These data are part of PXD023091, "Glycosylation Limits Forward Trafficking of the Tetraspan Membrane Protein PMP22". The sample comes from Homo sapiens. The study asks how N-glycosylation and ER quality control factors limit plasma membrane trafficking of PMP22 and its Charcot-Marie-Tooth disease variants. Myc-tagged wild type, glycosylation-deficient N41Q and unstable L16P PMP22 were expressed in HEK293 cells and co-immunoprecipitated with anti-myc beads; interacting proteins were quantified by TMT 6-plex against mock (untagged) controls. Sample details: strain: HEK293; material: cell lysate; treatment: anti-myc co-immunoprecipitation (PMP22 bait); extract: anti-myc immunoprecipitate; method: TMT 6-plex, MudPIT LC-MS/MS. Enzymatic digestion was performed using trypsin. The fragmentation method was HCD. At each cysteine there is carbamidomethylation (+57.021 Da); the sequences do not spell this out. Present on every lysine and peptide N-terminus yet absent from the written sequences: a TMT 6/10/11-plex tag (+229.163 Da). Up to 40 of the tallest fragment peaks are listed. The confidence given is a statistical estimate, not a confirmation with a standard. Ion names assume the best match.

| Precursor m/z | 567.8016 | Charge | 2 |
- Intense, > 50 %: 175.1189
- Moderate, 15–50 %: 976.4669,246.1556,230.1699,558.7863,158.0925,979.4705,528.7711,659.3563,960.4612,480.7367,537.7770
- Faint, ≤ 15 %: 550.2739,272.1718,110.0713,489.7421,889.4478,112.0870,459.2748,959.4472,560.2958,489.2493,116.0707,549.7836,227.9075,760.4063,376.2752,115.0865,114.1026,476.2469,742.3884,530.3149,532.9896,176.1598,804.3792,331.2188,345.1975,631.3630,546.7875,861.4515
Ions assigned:
y1+ +R	175.12
y2+ +A	246.16
y4+ +TE	476.25
y7+ +QAE	804.38
b1+ +T	331.22
b2+ +Q	459.27
b3+ +A	530.31
b4+ +E	659.36
b5+ +T	760.41
b6+ +E	889.45
y1-NH3+	158.09
b5-H2O+	742.39
a4+	631.36
a6+	861.45
Imm-R-NH3	112.09
intact tag	230.17
Candidate: TQAETEAR
How sure: very high, 99%
PTMs: only the fixed ones | Theoretical neutral mass: 1133.5880 Da | Error: +0.6 ppm | Explained intensity: 48% | Backbone bonds with an ion: 7 of 7 | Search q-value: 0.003 | Protein match: Protein CIP2A (CIP2A, Q8TCG1) | Residues: 666-673